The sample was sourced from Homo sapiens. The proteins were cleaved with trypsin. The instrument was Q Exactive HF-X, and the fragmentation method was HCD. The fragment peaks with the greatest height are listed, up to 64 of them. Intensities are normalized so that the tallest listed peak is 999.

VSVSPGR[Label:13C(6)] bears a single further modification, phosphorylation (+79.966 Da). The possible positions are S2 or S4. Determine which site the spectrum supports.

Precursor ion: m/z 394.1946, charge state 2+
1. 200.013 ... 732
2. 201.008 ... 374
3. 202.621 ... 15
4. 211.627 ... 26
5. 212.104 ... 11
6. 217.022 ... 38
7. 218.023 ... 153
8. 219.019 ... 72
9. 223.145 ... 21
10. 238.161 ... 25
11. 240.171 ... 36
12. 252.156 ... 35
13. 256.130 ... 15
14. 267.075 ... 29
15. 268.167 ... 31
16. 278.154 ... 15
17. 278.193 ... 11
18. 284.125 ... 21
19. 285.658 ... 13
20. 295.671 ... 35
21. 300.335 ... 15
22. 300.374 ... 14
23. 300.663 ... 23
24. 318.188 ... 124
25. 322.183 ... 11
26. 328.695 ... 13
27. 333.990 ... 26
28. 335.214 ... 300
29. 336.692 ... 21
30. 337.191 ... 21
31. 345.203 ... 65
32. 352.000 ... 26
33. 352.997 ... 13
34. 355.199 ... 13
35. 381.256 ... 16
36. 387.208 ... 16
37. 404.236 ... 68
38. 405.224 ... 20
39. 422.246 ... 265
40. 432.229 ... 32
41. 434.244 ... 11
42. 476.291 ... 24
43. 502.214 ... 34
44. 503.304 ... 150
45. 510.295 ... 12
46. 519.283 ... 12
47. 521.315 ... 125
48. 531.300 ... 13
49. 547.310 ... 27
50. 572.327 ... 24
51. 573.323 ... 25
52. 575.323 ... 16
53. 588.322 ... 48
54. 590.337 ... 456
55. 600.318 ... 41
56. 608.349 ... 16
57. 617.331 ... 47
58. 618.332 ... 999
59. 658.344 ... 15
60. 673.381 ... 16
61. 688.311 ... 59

S2 carries the modification: VS[Phospho]VSPGR[Label:13C(6)]. The ion evidence from b(2) at 267.075, y(4) at 422.246 and y(5) at 521.315 matches a modified S2 and not a modification on S4.

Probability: 98%
Peak annotations: 590.34 y(6)-H3PO4, 335.21 y(3), 422.25 y(4), 503.30 y(5)-H2O, 521.32 y(5), 318.19 y(3)-NH3, 404.24 y(4)-H2O, 345.20 prec-H3PO4++, 688.31 y(6), 295.67 y(6)-H3PO4++, 252.16 y(5)-H2O++, 268.17 b(3)-H3PO4, 267.08 b(2), 211.63 y(4)++, 238.16 y(2), 405.22 y(4)-NH3, 202.62 y(4)-H2O++, 355.20 b(4)-H3PO4